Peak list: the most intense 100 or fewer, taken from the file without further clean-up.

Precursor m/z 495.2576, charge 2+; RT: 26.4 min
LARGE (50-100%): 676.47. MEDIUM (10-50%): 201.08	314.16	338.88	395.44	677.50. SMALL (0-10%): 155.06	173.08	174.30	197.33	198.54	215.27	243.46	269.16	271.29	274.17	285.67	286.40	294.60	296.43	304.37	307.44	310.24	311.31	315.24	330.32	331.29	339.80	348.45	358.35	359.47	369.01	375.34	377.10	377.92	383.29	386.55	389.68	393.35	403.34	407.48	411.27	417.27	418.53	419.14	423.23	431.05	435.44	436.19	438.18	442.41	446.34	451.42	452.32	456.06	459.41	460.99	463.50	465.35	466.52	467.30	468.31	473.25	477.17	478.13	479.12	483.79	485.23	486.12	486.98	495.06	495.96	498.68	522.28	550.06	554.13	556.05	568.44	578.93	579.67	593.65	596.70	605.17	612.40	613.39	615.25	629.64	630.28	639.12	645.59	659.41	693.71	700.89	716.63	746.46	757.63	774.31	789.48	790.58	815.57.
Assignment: AEIPGM(ox)TVR [confident]
Modified residues: oxidation on M6; Molecular formula: C41H72N12O14S; Mass error: -0.5 ppm; Cleavages seen: 2 of 8; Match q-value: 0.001; From protein: DNA-directed RNA polymerase subunit beta' (rpoC, A0A1M5ZRN0); Residues: 822-830; Protein's organism: Butyrivibrio fibrisolvens; Precursor neutral mass: 988.501 Da; Residues the ladder does not order: A1-E2, P4-R9
Fragment matches:
| m/z | ion |
|---|---|
| 676.47 | y6 |
| 338.88 | y6 2+ |
| 789.48 | y7 |
| 395.44 | y7 2+ |
| 201.08 | b2 |
| 314.16 | b3 |
| 486.12 | parent-H2O 2+ |
| 677.50 | y6 isotope |
| 790.58 | y7 isotope |

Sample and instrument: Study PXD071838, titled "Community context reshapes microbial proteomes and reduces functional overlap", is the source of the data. Proteins were proteolysed with trypsin. Fragmentation: CID. Expect fragment mass errors of up to 0.5 m/z.